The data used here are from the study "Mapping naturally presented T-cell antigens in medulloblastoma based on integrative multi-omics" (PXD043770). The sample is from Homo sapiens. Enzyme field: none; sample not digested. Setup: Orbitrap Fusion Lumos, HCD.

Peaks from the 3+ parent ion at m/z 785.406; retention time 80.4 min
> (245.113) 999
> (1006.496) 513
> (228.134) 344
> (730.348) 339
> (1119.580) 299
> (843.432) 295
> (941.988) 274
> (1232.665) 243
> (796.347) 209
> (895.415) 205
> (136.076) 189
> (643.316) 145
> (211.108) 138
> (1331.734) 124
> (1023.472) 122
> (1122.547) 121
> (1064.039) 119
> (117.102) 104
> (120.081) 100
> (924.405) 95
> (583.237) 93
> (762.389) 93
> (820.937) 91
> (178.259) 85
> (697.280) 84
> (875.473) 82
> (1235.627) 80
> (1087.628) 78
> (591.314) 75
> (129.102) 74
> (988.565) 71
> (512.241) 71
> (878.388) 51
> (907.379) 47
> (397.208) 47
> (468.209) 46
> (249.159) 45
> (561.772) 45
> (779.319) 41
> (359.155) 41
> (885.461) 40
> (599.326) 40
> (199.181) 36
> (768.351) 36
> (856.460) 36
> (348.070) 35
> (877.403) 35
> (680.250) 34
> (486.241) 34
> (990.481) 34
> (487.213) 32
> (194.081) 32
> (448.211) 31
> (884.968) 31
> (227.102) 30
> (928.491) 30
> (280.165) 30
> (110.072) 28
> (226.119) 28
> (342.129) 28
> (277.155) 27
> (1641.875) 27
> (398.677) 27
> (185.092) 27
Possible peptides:
  VQPSGPEDNVVIIYLSRAGNPE	almost certain
Mods: none; Elemental formula: C103H164N28O35; Explained intensity: 65%; Backbone bonds with an ion: 12 of 21; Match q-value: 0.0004; Protein match: Immunoglobulin superfamily containing leucine-rich repeat protein (ISLR, O14498); Observed mass: 2353.196 Da; Residues whose order the peaks leave open: V1-Q2, P3-N9, A18-G19, P21-E22
What each peak is: 136.076 immonium Y | 185.092 PS internal | 211.108 b2-17 | 226.119 QP internal | 227.102 y2-18 | 228.134 b2 | 245.113 y2 | 249.159 IY-28 internal | 277.155 IY internal | 342.129 y3-17 | 359.155 y3 | 468.209 PSGPE internal | 487.213 y5 | 583.237 PSGPED internal | 643.316 y6 | 730.348 y7 | 843.432 y8 | 907.379 b9-17 | 924.405 b9 | 1006.496 y9 | 1023.472 b10 | 1064.039 y20(2+) | 1119.580 y10 | 1122.547 b11 | 1232.665 y11 | 1235.627 b12 | 1331.734 y12 | 1641.875 y15-18